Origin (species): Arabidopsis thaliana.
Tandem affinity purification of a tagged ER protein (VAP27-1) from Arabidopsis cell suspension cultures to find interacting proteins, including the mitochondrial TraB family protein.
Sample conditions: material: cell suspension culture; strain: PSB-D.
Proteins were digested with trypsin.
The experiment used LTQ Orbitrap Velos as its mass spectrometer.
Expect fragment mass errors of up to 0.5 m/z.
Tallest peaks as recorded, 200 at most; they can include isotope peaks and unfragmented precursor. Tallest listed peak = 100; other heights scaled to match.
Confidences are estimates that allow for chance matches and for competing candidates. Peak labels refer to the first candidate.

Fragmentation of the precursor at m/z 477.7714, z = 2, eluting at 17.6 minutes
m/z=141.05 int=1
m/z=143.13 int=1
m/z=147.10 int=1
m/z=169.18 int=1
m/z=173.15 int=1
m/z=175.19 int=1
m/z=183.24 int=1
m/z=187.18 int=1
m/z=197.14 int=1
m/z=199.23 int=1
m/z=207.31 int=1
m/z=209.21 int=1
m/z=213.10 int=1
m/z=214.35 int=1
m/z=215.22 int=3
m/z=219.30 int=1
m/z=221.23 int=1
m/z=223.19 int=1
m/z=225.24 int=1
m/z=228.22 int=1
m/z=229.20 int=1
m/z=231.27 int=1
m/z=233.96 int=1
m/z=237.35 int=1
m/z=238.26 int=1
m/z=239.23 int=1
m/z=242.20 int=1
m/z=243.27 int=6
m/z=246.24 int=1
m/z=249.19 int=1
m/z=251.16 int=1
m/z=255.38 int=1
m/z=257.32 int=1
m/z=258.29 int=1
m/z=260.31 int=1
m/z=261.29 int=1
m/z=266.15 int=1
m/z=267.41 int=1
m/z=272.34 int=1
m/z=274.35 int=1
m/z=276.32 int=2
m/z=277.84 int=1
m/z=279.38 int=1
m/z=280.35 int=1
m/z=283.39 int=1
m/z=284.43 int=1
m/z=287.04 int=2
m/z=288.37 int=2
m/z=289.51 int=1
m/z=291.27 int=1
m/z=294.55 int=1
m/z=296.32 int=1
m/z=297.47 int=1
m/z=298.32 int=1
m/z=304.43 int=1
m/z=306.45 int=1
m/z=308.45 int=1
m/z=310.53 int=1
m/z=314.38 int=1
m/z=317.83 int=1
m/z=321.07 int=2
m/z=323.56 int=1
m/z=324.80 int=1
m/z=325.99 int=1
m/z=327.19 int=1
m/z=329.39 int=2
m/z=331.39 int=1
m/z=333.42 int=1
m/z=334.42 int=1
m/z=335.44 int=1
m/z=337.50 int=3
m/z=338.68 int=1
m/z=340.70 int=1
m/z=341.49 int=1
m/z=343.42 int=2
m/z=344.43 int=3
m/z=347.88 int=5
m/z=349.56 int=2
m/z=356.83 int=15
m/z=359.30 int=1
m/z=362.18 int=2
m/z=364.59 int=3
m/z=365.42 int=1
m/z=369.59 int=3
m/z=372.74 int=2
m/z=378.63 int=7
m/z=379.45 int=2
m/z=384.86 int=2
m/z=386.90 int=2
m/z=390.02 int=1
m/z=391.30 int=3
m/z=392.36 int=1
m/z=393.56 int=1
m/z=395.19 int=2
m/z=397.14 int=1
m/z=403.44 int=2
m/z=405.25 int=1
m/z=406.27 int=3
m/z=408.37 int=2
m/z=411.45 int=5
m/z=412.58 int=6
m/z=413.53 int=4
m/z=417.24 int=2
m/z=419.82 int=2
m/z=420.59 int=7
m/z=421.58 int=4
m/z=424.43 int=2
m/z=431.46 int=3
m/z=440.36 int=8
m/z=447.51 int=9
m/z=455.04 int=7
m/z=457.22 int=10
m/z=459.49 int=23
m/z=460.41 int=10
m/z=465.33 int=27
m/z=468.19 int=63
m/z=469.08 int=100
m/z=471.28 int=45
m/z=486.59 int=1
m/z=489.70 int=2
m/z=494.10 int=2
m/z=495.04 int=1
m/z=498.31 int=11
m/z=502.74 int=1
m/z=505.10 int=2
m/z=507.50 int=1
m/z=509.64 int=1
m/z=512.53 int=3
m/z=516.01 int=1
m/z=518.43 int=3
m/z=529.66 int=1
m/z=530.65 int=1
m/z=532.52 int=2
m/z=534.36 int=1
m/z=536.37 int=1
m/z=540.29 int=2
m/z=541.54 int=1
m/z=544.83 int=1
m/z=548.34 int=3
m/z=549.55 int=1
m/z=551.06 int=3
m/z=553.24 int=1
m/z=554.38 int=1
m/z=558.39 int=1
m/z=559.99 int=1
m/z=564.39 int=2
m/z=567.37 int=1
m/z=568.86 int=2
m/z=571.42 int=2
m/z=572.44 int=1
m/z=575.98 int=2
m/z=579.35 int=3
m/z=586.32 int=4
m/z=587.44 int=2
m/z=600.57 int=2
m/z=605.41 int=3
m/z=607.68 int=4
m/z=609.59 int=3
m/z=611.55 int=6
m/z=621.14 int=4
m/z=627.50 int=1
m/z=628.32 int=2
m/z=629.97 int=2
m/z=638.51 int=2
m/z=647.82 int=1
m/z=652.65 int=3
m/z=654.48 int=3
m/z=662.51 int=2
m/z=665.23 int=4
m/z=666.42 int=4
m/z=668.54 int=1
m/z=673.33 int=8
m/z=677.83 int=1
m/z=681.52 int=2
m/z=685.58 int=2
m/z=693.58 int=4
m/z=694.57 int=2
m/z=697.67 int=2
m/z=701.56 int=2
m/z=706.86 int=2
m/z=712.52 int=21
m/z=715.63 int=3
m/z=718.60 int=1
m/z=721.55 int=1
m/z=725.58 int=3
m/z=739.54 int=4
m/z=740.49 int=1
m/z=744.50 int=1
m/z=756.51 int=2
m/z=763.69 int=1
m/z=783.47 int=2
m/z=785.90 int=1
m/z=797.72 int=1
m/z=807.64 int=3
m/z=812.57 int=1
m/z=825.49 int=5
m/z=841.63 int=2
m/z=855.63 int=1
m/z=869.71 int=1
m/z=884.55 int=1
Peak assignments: 411.45: y3 +HVR; 498.31: y4 +S; 611.55: y5 +L; 712.52: y6 +T; 356.83: y6++; 243.27: b2 +LE; 344.43: b3 +T; 457.22: b4 +L; 440.36: b4-NH3; 215.22: a2; 469.08: precursor-H2O++
Peptide call: LETLSHVR - firm, 98%
Elemental formula: C41H71N13O13
Calculated monoisotopic mass: 953.5294 Da
Mass error: -1.2 ppm
Bonds covered: 4 of 7
Neutral mass: 953.528 Da
Stretches of unproven order: L1-E2, H6-R8